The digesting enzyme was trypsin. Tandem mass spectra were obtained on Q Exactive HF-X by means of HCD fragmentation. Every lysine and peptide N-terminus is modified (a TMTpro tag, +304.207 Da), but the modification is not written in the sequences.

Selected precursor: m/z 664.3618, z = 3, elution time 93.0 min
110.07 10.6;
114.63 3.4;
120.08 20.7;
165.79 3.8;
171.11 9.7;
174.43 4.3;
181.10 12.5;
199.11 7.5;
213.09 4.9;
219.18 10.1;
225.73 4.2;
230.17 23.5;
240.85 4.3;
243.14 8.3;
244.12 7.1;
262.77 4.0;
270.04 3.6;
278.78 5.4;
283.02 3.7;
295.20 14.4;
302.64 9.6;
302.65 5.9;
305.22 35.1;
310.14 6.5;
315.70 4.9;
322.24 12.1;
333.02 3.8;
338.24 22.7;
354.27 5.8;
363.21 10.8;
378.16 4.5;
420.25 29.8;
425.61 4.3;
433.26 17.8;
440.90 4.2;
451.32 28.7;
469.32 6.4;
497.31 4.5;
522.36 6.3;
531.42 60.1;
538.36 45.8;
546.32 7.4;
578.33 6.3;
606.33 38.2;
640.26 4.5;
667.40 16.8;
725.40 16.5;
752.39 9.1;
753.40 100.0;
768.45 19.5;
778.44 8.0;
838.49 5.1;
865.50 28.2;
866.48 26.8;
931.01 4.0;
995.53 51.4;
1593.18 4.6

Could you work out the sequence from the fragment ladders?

The precursor ion (m/z 664.3618, charge 3+) has a neutral mass of 1990.064 Da.

y ions read from the C-terminal end; the starting point is water plus a proton (19.018):
y1 451.32: +432.30 = K(+304.21)
y2 538.36: +87.04 = S
y3 667.40: +129.04 = E
y4 768.45: +101.05 = T
y5 865.50: +97.05 = P
Final y -> MH+: 1125.57 = residues left unassigned

The b series is read from the N-terminus and starts from a proton (1.007):
b1 420.25: +419.24 = D with the terminal +304.21
b2 606.33: +186.08 = W
b3 753.40: +147.07 = F
b4 866.48: +113.08 = L/I
b5 995.53: +129.05 = E

The complement of y 865.50 lies 131.05 from b 995.53: M

DWFIEMPTESK, calculated mass 1990.037 Da, is the peptide that was matched. Note that the steps do not separate L from I.

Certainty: 0.99
Peak labels: imm(F) (120.08), internal PT-28 (171.11), internal PT-18 (181.10), internal PT (199.11), internal IE (243.14), whole tag (305.22), b1 (420.25), y5^2+ (433.26), y1 (451.32), y2 (538.36), a2 (578.33), b2 (606.33), y3 (667.40), a3 (725.40), b3 (753.40), y4 (768.45), a4 (838.49), y5 (865.50), b4 (866.48), b5 (995.53)